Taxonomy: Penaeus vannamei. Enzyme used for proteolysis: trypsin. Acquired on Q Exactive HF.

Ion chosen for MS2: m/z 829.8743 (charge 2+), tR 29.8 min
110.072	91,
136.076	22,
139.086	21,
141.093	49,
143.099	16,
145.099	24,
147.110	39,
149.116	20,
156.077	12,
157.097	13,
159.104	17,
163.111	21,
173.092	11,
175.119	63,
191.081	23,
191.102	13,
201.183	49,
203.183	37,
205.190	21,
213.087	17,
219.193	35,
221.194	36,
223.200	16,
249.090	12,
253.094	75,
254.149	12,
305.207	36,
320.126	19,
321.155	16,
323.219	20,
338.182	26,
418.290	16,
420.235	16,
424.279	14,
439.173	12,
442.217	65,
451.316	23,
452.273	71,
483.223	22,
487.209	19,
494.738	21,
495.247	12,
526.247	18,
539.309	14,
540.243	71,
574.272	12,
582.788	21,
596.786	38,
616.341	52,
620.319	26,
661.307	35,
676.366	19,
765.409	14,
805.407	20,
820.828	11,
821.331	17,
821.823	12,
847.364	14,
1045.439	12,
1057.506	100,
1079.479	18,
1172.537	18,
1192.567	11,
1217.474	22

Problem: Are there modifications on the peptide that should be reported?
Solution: Yes. Mods: an iTRAQ 8-plex tag on the N-terminus, carbamidomethylation on C5 and oxidation on M9.

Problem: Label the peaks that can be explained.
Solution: 191.102 is y2 +TA; 452.273 is b1 +[iTRAQ8plex]-F; 539.309 is b2 +S; 676.366 is b3 +H; 805.407 is b4 +E; 483.223 is b5^2 +C[Carbamidomethyl]; 1079.479 is b6 +N; 540.243 is b6^2; 1192.567 is b7 +L; 596.786 is b7^2; 661.307 is b8^2 +E; 173.092 is y2-H2O; 320.126 is y3-H2O; 424.279 is a1; 110.072 is imm H

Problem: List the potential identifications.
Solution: [iTRAQ8plex]-FSHEC[Carbamidomethyl]NLEM[Oxidation]TA
Probability: 99%

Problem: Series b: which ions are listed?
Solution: b1, b2, b3, b4, b5, b6, b7 and b8.

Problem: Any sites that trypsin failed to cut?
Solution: Zero.